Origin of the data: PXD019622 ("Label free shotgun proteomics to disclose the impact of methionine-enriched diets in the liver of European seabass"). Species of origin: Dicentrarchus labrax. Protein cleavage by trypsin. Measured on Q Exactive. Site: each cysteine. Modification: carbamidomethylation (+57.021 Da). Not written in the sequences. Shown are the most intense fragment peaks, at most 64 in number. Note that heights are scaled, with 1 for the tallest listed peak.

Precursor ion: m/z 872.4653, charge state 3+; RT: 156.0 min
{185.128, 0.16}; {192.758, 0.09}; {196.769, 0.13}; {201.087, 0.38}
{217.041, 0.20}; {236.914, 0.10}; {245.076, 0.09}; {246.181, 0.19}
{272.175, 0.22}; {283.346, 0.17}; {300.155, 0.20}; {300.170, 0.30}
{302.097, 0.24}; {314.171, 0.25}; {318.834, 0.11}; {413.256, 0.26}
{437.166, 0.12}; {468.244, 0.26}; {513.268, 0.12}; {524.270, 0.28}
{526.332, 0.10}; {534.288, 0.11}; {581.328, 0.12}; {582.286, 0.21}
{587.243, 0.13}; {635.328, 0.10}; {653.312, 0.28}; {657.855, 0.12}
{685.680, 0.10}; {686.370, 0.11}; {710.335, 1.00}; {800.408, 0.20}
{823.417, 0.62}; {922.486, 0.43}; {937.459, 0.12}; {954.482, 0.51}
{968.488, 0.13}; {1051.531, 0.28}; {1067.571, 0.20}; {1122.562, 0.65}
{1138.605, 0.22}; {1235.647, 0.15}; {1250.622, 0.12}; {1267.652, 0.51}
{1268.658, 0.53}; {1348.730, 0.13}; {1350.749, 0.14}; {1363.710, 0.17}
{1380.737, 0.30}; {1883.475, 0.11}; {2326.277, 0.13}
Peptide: WLLLCNPGLAELIAEVIGEDYVK
Est. probability: 99%
Modified residues: only the fixed ones
Intensity explained: 81%
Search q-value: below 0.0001
Source protein: Alpha-1,4 glucan phosphorylase (pygl, A0A8C4IMS3)
Location: 529-551
Protein's organism: Dicentrarchus labrax
Neutral mass: 2614.374 Da
Order not shown by the fragments: W1-L2, P7-G8, D20-Y21, V22-K23
Ions assigned: [(185.128, "internal LA"), (201.087, "internal AE"), (245.076, "internal ED"), (246.181, "y2+"), (272.175, "a2+"), (300.155, "internal AEV"), (300.170, "b2+"), (302.097, "internal GED"), (314.171, "internal LAE"), (413.256, "b3+"), (468.244, "internal PGLAE"), (524.270, "y4+"), (526.332, "b4+"), (581.328, "internal PGLAEL"), (653.312, "y5+"), (686.370, "b5+"), (710.335, "y6+"), (800.408, "b6+"), (823.417, "y7+"), (922.486, "y8+"), (937.459, "b8-NH3+"), (954.482, "b8+"), (1051.531, "y9+"), (1067.571, "b9+"), (1122.562, "y10+"), (1138.605, "b10+"), (1235.647, "y11+"), (1250.622, "b11-NH3+"), (1267.652, "b11+"), (1268.658, "b11+ isotope"), (1348.730, "y12+"), (1363.710, "b12-NH3+"), (1380.737, "b12+")]